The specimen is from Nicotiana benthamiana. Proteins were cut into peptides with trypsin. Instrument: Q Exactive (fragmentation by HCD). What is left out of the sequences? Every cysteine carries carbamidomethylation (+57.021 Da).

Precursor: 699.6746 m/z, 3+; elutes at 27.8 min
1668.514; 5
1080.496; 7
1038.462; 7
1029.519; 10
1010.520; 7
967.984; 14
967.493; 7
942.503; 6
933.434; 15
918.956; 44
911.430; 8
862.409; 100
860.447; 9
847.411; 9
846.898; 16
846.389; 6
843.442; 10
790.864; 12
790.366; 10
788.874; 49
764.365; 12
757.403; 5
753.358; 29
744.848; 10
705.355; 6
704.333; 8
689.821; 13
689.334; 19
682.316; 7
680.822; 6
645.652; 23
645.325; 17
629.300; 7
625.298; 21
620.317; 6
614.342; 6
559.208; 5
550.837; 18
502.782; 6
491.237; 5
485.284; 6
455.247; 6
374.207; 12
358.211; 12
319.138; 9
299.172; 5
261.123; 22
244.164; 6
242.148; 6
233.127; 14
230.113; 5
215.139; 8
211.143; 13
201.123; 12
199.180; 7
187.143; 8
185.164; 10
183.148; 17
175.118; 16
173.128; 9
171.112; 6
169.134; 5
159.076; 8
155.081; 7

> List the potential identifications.
1) YPIFAQQGYENPREATGR - very high

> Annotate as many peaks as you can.
159.076,int(TG)
175.118,y1
183.148,int(PI-CO)
211.143,int(PI)
230.113,int(ATG)
233.127,a2
261.123,b2
358.211,int(PIF)
374.207,b3
625.298,y11++
645.325,y17+++
680.822,y12-NH3++
689.334,y12++
744.848,y13-NH3++
753.358,y13++
788.874,y14++
847.411,b14++
862.409,y15++
918.956,y16++
933.434,b16++
967.493,y17++
1029.519,y9